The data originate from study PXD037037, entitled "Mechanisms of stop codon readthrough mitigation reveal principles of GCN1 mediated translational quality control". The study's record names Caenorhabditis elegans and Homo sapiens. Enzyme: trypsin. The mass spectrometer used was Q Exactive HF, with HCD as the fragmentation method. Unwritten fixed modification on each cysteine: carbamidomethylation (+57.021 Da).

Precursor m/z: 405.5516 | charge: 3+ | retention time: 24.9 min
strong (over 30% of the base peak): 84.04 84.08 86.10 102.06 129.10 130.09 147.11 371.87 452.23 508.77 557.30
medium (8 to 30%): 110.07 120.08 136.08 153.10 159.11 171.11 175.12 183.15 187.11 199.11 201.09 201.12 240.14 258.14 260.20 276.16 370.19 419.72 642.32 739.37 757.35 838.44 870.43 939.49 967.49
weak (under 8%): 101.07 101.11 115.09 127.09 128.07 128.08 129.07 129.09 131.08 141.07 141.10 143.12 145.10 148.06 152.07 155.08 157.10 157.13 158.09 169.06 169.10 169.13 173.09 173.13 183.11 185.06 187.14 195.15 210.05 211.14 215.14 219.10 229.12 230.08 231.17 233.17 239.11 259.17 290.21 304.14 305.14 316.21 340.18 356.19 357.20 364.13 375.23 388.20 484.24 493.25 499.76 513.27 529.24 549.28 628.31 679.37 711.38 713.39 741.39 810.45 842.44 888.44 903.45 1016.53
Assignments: {"y1+": 147.11, "y2+": 276.16, "y3+": 375.23, "y7+": 903.45, "y7++": 452.23, "y8+": 1016.53, "y8++": 508.77, "y9++": 557.30, "y9+++": 371.87, "b2+": 199.11, "b6+": 711.38, "b6++": 356.19, "b8+": 939.49, "y1-H2O+": 129.10, "y1-NH3+": 130.09, "y2-H2O+": 258.14, "y8-H2O++": 499.76, "a2+": 171.11, "int(NREE)": 529.24, "int(PLNREE)": 739.37, "imm(E-H2O)": 84.04, "imm(K-NH3)": 84.08, "imm(L/I)": 86.10, "imm(K)": 101.11, "imm(E)": 102.06}
Call: TPLNREEVEK
Probability: 0.99
Theoretical neutral mass: 1213.6303 Da
Intensity explained: 59%
Bond coverage: 7 of 9
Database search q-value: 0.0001
Protein: Mitochondrial import inner membrane translocase subunit tim-16 (F45G2.8, O62250)
Location: 75-84
Taxon: Caenorhabditis elegans
Observed mass: 1213.633 Da
Stretches of unproven order: N4-E6